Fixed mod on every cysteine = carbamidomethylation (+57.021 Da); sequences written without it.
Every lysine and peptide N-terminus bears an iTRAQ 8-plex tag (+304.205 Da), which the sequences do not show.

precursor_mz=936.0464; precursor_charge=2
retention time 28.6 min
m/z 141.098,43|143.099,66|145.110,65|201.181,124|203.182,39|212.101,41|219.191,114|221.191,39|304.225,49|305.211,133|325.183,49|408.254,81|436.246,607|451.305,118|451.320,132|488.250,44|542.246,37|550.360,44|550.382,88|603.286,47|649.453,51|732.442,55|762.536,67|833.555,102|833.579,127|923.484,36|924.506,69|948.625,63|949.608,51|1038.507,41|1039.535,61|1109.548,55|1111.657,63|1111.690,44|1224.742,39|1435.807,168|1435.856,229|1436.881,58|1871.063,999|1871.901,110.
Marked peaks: [(451.32, "y(1) +K"), (550.38, "y(2) +V"), (649.45, "y(3) +V"), (762.54, "y(4) +L"), (833.58, "y(5) +A"), (1111.66, "y(7) +YN(+0.98)"), (1224.74, "y(8) +I"), (1435.86, "y(10) +PN"), (436.25, "b(1) +M"), (923.48, "b(5)"), (1038.51, "b(6) +N(+0.98)"), (1109.55, "b(7) +A"), (408.25, "a(1)"), (325.18, "PNI internal"), (488.25, "PNIY internal"), (305.21, "cleaved tag")]
ID: MPNIYN(+0.98)ALVVK
Confidence: 0.99
Modifications: deamidation on N6; Precursor error: -3.5 ppm; Explained intensity: 41%; Bond coverage: 9 of 10

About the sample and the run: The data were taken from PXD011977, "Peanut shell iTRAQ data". The sample was taken from Arachis hypogaea. Sample conditions: run type: fraction series; material: shell; extract: high-pH reversed-phase peptide fraction; itraq channels: mixed treatment conditions. For digestion, trypsin was used. Instrument | TripleTOF 5600.